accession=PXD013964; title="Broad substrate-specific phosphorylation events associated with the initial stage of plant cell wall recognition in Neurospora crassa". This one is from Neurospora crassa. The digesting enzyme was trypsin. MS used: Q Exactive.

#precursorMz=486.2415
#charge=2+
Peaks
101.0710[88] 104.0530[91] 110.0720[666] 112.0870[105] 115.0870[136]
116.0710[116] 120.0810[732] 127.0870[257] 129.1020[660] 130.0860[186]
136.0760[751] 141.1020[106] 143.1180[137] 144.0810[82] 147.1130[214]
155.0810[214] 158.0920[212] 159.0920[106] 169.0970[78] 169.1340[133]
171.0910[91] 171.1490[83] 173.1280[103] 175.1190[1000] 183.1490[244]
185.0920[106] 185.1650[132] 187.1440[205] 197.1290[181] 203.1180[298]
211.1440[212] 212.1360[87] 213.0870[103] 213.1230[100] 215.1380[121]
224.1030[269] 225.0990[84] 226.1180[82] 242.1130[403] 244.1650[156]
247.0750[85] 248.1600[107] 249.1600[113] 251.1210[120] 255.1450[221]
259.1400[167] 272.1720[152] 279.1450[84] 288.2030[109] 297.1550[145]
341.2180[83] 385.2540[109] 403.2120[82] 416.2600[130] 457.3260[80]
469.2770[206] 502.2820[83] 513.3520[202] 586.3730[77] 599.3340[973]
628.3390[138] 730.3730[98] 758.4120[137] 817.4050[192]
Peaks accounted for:
- 175.1190: y1 +R
- 272.1720: y2 +P
- 403.2120: y3 +M
- 502.2820: y4 +V
- 599.3340: y5 +P
- 730.3730: y6 +M
- 817.4050: y7 +S
- 155.0810: b2 +GP
- 242.1130: b3 +S
- 158.0920: y1-NH3
- 255.1450: y2-NH3
- 224.1030: b3-H2O
- 127.0870: a2
- 104.0530: M immonium
- 112.0870: R-NH3 immonium
Best candidate: GPSMPVMPR
How sure: high
Molecular formula: C41H70N12O11S2; Bonds covered: 7 of 8; Source protein: Rho guanyl nucleotide exchange factor (cdc24, Q7S4Y3); Neutral mass: 970.468 Da; Stretches of unproven order: G1-P2